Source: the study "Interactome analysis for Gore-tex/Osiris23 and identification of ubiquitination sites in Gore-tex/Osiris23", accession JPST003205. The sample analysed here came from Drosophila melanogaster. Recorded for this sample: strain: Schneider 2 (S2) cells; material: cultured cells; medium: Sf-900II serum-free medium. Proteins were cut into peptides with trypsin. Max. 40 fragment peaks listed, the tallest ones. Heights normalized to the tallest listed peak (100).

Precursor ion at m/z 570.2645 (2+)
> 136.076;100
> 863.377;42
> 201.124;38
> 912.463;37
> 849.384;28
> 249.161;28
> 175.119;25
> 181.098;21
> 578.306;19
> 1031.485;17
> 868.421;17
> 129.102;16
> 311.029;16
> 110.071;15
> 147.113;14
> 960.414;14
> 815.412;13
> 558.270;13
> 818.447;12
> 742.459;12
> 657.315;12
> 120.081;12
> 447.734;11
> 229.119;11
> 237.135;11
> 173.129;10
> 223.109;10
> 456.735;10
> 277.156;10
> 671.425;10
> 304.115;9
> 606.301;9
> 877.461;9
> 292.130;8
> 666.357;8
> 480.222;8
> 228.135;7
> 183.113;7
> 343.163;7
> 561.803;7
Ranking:
* LYSLEDEDR, probability 90%
Precursor mass error: +0.2 ppm | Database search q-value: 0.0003 | Neutral mass: 1138.514 Da
Peak assignments:
immonium Y	136.076
y7	863.377
a2	249.161
y1	175.119
b2	277.156